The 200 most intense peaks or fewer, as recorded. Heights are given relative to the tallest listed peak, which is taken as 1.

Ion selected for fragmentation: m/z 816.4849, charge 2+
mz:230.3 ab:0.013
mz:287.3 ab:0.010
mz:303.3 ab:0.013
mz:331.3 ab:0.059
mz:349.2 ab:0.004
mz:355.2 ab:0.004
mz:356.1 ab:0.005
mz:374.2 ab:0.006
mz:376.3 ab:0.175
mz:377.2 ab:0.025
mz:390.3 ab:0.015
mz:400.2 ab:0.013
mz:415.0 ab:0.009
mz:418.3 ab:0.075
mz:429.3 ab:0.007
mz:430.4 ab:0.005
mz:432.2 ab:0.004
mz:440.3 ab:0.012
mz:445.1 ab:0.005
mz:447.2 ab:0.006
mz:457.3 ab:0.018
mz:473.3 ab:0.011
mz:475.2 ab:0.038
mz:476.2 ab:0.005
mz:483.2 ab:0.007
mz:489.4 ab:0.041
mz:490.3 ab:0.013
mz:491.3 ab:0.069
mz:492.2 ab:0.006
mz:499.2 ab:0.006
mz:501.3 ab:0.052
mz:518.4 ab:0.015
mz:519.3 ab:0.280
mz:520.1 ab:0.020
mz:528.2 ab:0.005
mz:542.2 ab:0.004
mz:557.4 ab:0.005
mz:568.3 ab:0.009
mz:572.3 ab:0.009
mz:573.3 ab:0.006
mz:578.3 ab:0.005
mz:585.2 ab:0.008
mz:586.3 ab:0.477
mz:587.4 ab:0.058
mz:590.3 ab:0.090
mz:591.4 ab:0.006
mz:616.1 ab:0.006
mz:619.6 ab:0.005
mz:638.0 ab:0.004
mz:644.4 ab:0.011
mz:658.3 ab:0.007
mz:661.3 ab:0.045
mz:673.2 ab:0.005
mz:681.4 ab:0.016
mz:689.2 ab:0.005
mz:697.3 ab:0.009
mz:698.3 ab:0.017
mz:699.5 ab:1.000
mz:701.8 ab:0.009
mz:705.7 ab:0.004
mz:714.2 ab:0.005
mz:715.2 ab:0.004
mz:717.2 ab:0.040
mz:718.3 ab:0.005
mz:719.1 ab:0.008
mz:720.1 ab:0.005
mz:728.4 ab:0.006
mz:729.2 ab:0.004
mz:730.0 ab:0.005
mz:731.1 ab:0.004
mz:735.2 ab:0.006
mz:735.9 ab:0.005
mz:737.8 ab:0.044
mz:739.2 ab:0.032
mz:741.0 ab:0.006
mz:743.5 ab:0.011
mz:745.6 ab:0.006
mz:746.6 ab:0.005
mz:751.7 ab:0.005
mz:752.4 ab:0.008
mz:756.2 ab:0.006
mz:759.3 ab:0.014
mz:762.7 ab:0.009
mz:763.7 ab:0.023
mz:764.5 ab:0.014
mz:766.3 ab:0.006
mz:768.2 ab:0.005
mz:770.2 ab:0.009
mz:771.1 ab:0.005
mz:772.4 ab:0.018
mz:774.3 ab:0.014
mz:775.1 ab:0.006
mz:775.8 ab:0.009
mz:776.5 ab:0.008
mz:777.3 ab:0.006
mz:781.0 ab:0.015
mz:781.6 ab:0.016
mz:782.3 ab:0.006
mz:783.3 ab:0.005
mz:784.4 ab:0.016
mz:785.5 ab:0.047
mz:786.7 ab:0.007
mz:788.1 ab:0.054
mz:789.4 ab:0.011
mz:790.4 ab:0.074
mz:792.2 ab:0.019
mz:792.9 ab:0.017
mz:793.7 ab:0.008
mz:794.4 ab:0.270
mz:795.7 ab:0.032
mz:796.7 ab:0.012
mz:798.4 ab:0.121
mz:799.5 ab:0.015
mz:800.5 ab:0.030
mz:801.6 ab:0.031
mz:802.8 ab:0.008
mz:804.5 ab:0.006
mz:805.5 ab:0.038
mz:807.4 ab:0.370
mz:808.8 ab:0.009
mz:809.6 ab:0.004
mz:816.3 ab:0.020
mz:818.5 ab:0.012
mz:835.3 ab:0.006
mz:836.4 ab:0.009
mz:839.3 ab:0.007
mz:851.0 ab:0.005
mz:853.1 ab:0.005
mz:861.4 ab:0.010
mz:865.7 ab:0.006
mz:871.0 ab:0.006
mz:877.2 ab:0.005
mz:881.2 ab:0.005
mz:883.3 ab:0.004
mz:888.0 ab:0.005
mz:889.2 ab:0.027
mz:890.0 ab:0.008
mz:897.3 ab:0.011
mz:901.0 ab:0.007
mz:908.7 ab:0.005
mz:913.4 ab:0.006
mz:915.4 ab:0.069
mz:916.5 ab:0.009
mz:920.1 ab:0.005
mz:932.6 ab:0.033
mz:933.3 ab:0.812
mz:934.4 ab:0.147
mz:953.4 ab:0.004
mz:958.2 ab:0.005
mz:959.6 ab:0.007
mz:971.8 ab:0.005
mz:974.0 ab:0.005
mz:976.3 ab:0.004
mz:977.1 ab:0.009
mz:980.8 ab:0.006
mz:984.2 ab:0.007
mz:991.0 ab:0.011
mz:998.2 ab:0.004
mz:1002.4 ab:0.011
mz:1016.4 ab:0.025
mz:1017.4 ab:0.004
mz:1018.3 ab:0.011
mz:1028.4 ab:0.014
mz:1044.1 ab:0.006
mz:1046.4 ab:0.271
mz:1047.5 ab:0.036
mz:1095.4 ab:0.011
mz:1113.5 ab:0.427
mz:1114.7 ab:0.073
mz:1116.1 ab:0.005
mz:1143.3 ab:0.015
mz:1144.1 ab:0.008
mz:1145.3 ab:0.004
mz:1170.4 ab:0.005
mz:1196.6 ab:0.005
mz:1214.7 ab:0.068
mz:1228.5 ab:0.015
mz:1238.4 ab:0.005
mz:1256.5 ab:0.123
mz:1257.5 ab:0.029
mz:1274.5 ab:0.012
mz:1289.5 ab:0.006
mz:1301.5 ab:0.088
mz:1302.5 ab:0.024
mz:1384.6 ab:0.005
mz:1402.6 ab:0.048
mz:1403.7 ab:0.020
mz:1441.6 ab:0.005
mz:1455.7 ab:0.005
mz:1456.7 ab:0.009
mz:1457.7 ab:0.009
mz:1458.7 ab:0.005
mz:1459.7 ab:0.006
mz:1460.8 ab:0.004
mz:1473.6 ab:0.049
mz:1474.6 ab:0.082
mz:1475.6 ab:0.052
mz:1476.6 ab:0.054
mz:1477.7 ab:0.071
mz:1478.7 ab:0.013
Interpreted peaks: 376.3: y1+ +K(+229.16), 489.4: y2+ +I, 586.3: y3+ +P, 699.5: y4+ +L, 1016.4: y7+ +TTD, 1113.5: y8+ +P, 1214.7: y9+ +T, 1301.5: y10+ +S, 331.3: b1+ +(+229.16)-T, 418.3: b2+ +S, 519.3: b3+ +T, 717.2: b5+ +PT, 933.3: b7+ +TD, 1046.4: b8+ +L, 1256.5: b10+ +PI, 501.3: b3-H2O+, 800.5: b6-H2O+, 491.3: a3+, 790.4: a6+, 807.4: precursor-H2O++, 377.2: y1+ isotope, 490.3: y2+ isotope, 520.1: b3+ isotope, 587.4: y3+ isotope, 718.3: b5+ isotope, 934.4: b7+ isotope, 1017.4: y7+ isotope, 1047.5: b8+ isotope, 1114.7: y8+ isotope, 1257.5: b10+ isotope, 1302.5: y10+ isotope
Putative peptide: (+229.16)-TSTPTTDLPIK(+229.16)
Estimated confidence: 99%
Could also be: none
Calculated mass: 1630.9547 Da | Intensity explained: 66% | Bonds covered: 9 of 10 | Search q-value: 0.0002 | Precursor neutral mass: 1630.955 Da

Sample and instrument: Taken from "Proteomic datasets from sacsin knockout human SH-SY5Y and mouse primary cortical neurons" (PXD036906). The analysed material came from Mus musculus. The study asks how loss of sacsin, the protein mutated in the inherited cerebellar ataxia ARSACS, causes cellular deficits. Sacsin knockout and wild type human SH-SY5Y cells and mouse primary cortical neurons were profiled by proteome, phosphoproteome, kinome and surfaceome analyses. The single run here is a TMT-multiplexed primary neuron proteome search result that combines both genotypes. Proteolysis was carried out with trypsin. Fragmentation was done with CID. Fragments were measured at unit resolution, so match them within 0.5 m/z.